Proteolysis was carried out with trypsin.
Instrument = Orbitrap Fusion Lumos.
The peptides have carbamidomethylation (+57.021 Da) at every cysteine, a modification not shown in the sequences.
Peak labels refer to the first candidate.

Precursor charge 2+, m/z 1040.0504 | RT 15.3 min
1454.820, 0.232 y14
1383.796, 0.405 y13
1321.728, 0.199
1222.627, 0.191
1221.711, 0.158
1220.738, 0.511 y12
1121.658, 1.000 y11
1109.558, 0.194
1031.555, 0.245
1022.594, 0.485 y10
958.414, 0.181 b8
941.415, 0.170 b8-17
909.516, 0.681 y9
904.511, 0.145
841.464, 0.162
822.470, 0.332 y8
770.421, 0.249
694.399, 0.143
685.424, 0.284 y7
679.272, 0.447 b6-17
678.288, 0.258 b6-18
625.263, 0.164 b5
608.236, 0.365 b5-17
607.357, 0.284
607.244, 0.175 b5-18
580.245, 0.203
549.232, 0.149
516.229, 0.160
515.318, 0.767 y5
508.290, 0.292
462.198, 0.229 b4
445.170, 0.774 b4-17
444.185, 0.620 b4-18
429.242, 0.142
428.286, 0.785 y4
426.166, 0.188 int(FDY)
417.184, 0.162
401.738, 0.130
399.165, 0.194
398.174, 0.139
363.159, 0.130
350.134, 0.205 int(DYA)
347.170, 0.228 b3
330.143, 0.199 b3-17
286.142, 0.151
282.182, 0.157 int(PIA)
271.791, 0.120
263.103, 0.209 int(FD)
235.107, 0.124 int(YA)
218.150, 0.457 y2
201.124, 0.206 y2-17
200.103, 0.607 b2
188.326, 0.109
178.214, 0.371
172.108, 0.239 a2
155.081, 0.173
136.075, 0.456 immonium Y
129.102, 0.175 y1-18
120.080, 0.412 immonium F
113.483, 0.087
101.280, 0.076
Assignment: QAFDYAYVVLSHAVSPIAK
Chance of being right: 99%
Not ruled out: none in contention
Modified residues: none | Elemental formula: C98H147N23O27 | Mass error: +1.2 ppm | Intensity explained: 73% | Bonds covered: 14 of 18 | Order not shown by the fragments: Q1-A2, A13-V14, P16-I17, A18-K19